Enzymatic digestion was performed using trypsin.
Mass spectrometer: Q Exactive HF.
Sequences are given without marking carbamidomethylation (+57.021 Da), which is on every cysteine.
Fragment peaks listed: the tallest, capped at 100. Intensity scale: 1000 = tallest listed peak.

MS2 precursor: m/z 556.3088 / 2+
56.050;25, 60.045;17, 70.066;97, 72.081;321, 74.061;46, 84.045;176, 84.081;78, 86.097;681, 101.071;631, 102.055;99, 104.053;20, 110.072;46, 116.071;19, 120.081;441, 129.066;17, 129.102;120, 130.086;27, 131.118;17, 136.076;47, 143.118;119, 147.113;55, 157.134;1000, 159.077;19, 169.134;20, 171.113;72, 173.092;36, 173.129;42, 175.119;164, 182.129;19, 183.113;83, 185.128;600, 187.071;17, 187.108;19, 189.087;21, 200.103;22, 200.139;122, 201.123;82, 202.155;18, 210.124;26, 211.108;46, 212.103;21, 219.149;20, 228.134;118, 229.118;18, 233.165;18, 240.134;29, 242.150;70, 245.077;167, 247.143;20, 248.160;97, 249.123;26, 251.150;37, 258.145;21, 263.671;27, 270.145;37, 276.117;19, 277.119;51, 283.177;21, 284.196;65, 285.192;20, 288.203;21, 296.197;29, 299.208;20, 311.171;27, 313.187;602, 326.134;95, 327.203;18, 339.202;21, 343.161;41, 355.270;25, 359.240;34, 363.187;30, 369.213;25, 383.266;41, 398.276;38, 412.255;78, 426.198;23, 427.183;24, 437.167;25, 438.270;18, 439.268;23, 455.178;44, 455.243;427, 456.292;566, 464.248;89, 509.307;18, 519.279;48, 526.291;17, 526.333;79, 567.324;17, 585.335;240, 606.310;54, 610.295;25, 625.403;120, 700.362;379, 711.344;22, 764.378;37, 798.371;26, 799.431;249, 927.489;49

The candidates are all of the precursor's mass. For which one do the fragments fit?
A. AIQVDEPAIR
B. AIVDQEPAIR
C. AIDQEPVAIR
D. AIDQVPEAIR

AIQVDEPAIR, choice A.

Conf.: 0.99
Fragment ions:
- imm(P), 70.07
- imm(V), 72.08
- imm(E-H2O), 84.05
- imm(L/I), 86.10
- imm(Q), 101.07
- imm(E), 102.06
- a2, 157.13
- y1, 175.12
- b2, 185.13
- internal QV-CO, 200.14
- internal QV, 228.13
- internal IQ, 242.15
- internal DE, 245.08
- a3, 285.19
- y2, 288.20
- b3, 313.19
- internal QVD, 343.16
- y3, 359.24
- b4, 412.26
- y4-NH3, 439.27
- y8-H2O++, 455.24
- y4, 456.29
- y8++, 464.25
- y5-H2O, 567.32
- y5, 585.34
- y6, 700.36
- y7, 799.43
- y8, 927.49